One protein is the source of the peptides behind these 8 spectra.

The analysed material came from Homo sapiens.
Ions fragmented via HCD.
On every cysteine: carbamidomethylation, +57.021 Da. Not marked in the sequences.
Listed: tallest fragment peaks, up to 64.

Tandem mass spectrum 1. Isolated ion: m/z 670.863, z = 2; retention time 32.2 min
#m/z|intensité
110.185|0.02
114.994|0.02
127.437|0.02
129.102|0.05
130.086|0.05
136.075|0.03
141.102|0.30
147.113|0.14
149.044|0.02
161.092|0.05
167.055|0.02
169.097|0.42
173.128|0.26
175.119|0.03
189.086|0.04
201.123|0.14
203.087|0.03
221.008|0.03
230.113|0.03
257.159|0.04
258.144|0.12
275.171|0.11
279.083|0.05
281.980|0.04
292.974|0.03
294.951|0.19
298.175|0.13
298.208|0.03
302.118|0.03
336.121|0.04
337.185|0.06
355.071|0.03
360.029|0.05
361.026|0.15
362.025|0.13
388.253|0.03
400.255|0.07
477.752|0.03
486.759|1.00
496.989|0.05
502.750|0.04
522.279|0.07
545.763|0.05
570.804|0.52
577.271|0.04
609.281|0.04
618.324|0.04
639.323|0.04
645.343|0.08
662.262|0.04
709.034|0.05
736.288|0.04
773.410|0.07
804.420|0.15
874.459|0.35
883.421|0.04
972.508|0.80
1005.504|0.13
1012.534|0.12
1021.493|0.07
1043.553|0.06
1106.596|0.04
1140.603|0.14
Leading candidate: SLPAPASVQQQSK [85%]; alternatively SLPAPASVQQSQK [15%]
Matched peaks for the first candidate: 486.759 y9++, 972.508 y9, 570.804 y11++, 169.097 PA internal, 141.102 PA-CO internal, 173.128 a2, 804.420 y7, 1140.603 y11, 201.123 b2, 147.113 y1, 298.175 b3, 258.144 ASV internal, 522.279 y10++, 1043.553 y10, 337.185 PAPA internal, 130.086 y1-NH3, 129.102 y1-H2O, 618.324 y5, 477.752 y9-H2O++

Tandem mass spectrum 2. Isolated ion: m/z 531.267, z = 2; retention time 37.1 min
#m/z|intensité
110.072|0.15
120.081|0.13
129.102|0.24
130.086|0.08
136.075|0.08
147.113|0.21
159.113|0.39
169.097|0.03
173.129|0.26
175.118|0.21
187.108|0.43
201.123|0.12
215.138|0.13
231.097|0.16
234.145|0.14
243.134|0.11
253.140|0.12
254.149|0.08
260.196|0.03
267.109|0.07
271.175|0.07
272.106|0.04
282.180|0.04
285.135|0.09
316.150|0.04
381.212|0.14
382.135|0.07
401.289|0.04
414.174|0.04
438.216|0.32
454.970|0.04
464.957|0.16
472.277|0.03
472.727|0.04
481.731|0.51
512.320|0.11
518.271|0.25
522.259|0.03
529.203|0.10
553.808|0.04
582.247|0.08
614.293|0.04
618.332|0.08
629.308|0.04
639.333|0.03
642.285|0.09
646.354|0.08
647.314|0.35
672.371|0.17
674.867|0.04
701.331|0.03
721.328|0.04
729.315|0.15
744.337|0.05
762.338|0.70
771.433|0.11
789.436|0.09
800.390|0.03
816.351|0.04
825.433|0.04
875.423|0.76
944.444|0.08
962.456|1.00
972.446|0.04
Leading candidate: VSLDEHFSK [99%]
Matched peaks: 962.456 y8, 875.423 y7, 762.338 y6, 481.731 y8++, 187.108 b2, 159.113 a2, 647.314 y5, 438.216 y7++, 173.129 SL-CO internal, 518.271 y4, 129.102 y1-H2O, 147.113 y1, 110.072 imm(H), 234.145 y2, 381.212 y3, 120.081 imm(F), 201.123 SL internal, 529.203 DEHF internal, 285.135 HF internal, 130.086 y1-NH3, 944.444 y8-H2O, 267.109 EH internal, 382.135 DEH internal, 744.337 y6-H2O, 282.180 b3-H2O, 629.308 y5-H2O, 414.174 EHF internal, 316.150 SLD internal, 472.727 y8-H2O++, 169.097 b2-H2O, 522.259 precursor-H2O++

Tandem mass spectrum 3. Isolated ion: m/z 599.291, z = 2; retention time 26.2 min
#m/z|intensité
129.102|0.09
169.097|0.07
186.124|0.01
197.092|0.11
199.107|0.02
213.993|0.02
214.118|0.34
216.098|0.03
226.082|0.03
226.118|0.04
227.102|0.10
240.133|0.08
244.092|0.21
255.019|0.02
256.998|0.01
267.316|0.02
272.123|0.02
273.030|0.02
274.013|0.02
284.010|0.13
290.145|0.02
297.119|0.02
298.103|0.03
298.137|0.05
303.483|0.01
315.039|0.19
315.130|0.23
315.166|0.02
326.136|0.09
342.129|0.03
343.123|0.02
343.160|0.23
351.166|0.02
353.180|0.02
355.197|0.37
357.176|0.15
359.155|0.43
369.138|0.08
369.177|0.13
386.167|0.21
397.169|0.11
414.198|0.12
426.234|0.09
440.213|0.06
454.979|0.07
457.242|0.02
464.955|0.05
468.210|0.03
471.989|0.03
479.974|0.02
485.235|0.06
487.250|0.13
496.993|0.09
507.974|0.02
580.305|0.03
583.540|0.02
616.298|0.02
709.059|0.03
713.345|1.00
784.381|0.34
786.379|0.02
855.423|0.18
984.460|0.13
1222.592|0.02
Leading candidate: VNEAAPEKPQD [99%]
Matched peaks: 713.345 y6, 359.155 y3, 355.197 PEK internal, 214.118 b2, 784.381 y7, 343.160 b3, 315.130 NEA internal, 386.167 NEAA internal, 244.092 y2-H2O, 855.423 y8, 357.176 y6++, 487.250 y4, 369.177 EAAP internal, 984.460 y9, 414.198 b4, 397.169 b4-NH3, 197.092 b2-NH3, 227.102 PE internal, 326.136 b3-NH3, 426.234 APEK internal, 240.133 AAP internal, 169.097 AP internal, 485.235 b5, 298.137 APE internal, 226.118 PQ internal, 342.129 y3-NH3, 580.305 PEKPQ internal, 468.210 b5-NH3, 457.242 a5, 315.166 a3, 272.123 EAA internal, 297.119 NEA-H2O internal, 199.107 PE-CO internal, 616.298 y5, 186.124 a2

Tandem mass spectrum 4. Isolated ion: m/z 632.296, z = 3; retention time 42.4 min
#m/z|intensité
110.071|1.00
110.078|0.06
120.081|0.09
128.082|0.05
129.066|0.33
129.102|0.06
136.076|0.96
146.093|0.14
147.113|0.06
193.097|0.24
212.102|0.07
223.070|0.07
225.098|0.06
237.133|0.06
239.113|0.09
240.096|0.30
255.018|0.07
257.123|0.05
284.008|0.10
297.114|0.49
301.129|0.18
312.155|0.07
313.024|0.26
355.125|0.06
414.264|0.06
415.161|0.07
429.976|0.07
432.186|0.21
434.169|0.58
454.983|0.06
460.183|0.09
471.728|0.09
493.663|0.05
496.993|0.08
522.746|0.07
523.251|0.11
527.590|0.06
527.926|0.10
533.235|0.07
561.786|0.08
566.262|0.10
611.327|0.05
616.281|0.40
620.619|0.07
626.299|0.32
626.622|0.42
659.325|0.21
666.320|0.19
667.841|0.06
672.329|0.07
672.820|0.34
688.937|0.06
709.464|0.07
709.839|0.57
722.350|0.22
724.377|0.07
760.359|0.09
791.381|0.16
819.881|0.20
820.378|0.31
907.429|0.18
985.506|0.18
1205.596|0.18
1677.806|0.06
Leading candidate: QQGYSTVSHFNIVHYD [99%]
Matched peaks: 110.071 imm(H), 136.076 imm(Y), 434.169 y3, 709.839 y12++, 626.622 precursor-NH3+++, 616.281 b11-H2O++, 672.820 b12-H2O++, 626.299 precursor-H2O+++, 820.378 y14++ 13C, 240.096 b2-NH3, 722.350 b13-H2O++, 819.881 y14++, 666.320 y11++, 907.429 y7, 301.129 HY internal, 791.381 y13++, 566.262 y9++, 120.081 imm(F), 239.113 b2-H2O, 760.359 y6, 460.183 b4-NH3, 522.746 y8++, 533.235 y4, 225.098 SH internal, 237.133 VH internal, 257.123 b2

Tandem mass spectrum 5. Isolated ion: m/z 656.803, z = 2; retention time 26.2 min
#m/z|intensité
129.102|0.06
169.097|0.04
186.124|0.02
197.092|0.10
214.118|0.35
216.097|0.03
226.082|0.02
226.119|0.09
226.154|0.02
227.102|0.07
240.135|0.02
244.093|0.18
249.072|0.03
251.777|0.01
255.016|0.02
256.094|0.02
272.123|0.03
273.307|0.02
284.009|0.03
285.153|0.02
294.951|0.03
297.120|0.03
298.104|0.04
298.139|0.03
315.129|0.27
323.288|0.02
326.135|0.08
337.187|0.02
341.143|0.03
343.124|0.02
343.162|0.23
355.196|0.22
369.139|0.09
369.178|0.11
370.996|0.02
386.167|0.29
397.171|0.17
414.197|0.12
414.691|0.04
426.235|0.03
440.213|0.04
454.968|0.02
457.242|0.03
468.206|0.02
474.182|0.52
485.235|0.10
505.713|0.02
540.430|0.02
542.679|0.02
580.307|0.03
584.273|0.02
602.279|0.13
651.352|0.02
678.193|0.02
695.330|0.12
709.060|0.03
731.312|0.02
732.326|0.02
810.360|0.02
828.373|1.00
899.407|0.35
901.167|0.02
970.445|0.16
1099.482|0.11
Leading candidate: VNEAAPEKPQDD [99%]
Matched peaks: 828.373 y7, 474.182 y4, 899.407 y8, 214.118 b2, 386.167 NEAA internal, 315.129 NEA internal, 343.162 b3, 355.196 PEK internal, 244.093 NE internal, 397.171 b4-NH3, 970.445 y9, 602.279 y5, 414.197 b4, 695.330 PEKPQD internal, 369.178 EAAP internal, 1099.482 y10, 197.092 b2-NH3, 485.235 b5, 226.119 PQ internal, 326.135 b3-NH3, 227.102 PE internal, 169.097 AP internal, 414.691 y7++, 426.235 APEK internal, 457.242 a5, 249.072 y2, 580.307 PEKPQ internal, 216.097 NE-CO internal, 272.123 EAA internal, 298.139 APE internal, 341.143 PQD internal, 297.120 NEA-H2O internal, 468.206 b5-NH3, 584.273 y5-H2O, 731.312 y6, 810.360 y7-H2O, 226.154 KP internal, 186.124 a2, 240.135 AAP internal, 337.187 PEK-H2O internal, 226.082 NE-H2O internal

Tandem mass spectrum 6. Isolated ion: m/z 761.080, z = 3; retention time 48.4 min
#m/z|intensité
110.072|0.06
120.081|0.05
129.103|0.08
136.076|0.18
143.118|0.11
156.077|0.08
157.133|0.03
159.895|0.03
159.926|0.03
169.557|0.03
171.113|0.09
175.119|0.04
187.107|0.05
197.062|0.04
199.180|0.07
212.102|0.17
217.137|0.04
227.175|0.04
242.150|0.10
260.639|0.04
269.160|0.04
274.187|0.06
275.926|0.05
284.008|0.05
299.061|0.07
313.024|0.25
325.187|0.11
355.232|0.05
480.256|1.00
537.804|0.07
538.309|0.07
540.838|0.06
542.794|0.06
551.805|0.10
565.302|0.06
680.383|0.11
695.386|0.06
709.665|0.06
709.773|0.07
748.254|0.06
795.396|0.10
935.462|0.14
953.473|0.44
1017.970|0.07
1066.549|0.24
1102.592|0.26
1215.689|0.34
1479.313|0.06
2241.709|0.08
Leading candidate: GLAIQHPGTQVLIGTDSIPNLH [99%]
Matched peaks: 480.256 y4, 953.473 y9, 1215.689 b12, 1102.592 b11, 1066.549 y10, 212.102 PN internal, 935.462 y9-H2O, 325.187 IPN internal, 680.383 y6, 143.118 a2, 551.805 b11++, 795.396 y7, 242.150 b3, 171.113 b2, 156.077 y1, 199.180 LI-CO internal, 542.794 b11-H2O++, 110.072 imm(H), 355.232 b4, 227.175 LI internal, 269.160 y2

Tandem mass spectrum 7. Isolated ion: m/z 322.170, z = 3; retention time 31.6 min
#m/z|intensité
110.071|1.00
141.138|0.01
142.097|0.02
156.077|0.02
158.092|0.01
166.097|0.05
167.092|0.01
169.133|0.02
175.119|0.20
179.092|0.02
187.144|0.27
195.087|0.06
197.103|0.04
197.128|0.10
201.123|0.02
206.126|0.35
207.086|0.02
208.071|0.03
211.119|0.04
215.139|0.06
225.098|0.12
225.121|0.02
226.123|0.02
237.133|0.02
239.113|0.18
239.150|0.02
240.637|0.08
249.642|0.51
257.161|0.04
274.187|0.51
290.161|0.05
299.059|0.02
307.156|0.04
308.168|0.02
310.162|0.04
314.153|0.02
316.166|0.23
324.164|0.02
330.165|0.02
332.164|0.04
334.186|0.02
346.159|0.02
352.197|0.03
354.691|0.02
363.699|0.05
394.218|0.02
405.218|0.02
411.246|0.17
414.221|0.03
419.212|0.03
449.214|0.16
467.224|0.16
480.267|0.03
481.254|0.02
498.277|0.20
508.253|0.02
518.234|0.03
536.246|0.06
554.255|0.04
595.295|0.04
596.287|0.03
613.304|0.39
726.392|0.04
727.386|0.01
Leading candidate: HTLDSHVR [99%]
Matched peaks: 110.071 imm(H), 274.187 y2, 249.642 y4++, 613.304 y5, 206.126 y3++, 187.144 TL-CO internal, 316.166 precursor-H2O+++, 498.277 y4, 175.119 y1, 239.113 b2, 411.246 y3, 467.224 b4, 449.214 b4-H2O, 225.098 SH internal, 197.128 TL-H2O internal, 240.637 y4-H2O++, 536.246 b5-H2O, 215.139 TL internal, 363.699 y6++, 595.295 y5-H2O, 307.156 y5++, 554.255 b5, 211.119 a2, 197.103 SH-CO internal, 257.161 y2-NH3, 726.392 y6, 352.197 b3, 414.221 y7++, 480.267 y4-H2O, 405.218 y7-H2O++, 330.165 TLD internal, 324.164 SHV internal, 394.218 y3-NH3, 334.186 b3-H2O, 346.159 b6++, 481.254 y4-NH3, 354.691 y6-H2O++, 237.133 HV internal, 207.086 SH-H2O internal, 158.092 y1-NH3

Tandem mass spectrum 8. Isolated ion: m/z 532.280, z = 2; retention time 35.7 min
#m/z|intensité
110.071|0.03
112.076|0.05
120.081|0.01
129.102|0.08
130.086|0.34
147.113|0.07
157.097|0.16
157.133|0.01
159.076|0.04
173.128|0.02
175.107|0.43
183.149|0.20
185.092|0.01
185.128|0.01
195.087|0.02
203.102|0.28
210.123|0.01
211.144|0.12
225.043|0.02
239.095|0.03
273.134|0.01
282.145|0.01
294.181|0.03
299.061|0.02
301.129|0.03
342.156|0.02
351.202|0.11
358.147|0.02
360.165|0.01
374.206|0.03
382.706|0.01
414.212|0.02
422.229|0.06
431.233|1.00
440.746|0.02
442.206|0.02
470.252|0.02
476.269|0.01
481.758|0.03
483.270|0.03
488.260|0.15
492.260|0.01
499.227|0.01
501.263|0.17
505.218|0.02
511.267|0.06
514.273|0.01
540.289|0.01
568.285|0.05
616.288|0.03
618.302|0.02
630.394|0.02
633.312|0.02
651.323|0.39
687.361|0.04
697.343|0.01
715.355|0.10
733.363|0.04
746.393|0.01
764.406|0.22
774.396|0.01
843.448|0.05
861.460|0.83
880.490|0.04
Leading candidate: TTPLYHGFK [99%]
Matched peaks: 431.233 y7++, 861.460 y7, 175.107 a2, 651.323 y5, 130.086 y1-NH3, 203.102 b2, 764.406 y6, 183.149 PL-CO internal, 488.260 y4, 211.144 PL internal, 351.202 y3, 715.355 PLYHGF internal, 129.102 y1-H2O, 147.113 y1, 511.267 PLYH internal, 568.285 PLYHG internal, 374.206 PLY internal, 481.758 y8++, 301.129 YH internal, 110.071 imm(H), 294.181 y2, 414.212 LYH internal, 195.087 HG internal, 358.147 YHG internal, 505.218 YHGF internal, 342.156 HGF internal, 470.252 y4-H2O, 273.134 YH-CO internal, 282.145 b3-H2O, 382.706 y6++, 185.092 b2-H2O, 120.081 imm(F)

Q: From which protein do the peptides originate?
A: E3 ubiquitin-protein ligase UBR4 (UBR4, Q5T4S7).